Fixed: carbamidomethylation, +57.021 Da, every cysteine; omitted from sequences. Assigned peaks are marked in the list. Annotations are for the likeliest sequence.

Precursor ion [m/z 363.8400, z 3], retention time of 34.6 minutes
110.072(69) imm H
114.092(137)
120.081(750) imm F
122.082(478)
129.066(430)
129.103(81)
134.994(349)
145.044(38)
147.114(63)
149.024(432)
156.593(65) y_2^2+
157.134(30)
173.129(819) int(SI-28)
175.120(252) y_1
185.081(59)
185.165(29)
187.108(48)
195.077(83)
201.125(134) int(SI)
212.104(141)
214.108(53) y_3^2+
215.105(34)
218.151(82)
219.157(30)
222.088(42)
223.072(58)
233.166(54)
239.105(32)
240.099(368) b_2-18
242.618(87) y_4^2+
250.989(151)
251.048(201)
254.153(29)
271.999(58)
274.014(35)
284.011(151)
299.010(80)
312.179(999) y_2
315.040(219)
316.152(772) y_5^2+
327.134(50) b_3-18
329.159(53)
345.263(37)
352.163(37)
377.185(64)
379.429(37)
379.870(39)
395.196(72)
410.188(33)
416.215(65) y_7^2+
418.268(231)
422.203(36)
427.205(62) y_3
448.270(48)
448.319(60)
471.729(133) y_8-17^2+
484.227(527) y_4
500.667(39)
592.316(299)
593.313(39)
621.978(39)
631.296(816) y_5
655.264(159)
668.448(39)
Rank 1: EQSIFGDHR at M+1
How sure: 60%
Could also be: EQ[Deamidated]SIFGDHR, 30%
The extra dalton could be deamidation or an isotope peak.
Taxon: Homo sapiens

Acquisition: The sample was prepared from Homo sapiens. Protease used: trypsin. Fragmentation technique: HCD.